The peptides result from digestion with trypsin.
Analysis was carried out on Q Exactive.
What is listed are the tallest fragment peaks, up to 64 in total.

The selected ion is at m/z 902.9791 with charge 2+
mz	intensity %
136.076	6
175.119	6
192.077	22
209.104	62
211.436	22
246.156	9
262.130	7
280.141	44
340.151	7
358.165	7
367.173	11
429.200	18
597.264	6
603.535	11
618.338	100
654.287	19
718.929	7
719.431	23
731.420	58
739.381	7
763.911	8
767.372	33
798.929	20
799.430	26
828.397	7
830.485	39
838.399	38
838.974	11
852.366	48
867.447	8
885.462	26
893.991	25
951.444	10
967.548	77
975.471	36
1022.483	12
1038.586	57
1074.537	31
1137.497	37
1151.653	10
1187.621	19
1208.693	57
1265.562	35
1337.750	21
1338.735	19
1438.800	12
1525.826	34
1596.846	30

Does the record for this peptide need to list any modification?
No, none to report.

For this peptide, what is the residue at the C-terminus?
Arginine (R).

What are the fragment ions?
y6: 618.338
y9: 967.548
b2: 209.104
y7: 731.420
y10: 1038.586
y12: 1208.693
b3: 280.141
y8: 830.485
b9: 838.399
b10: 975.471
y15: 1525.826
b8: 767.372
b11: 1074.537
y16: 1596.846
y16^2+ isotope: 799.430
y13: 1337.750
y16^2+: 798.929
b12: 1187.621
b7: 654.287
y14: 1438.800
b4: 367.173
y11: 1151.653
y17^2+: 867.447
b3-H2O: 262.130
y1: 175.119
b6: 597.264

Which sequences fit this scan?
AHASTEGLAHVLPAFAGR
Assignment confidence: high
Other candidates: none in contention

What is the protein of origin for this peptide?
Phosphoglycerate kinase (pgk, Q9L560), residues 152 to 169.

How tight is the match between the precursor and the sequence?
Since the calculated m/z is 902.9763, the error works out to +3.1 ppm.

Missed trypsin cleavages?
Missed cleavages: none.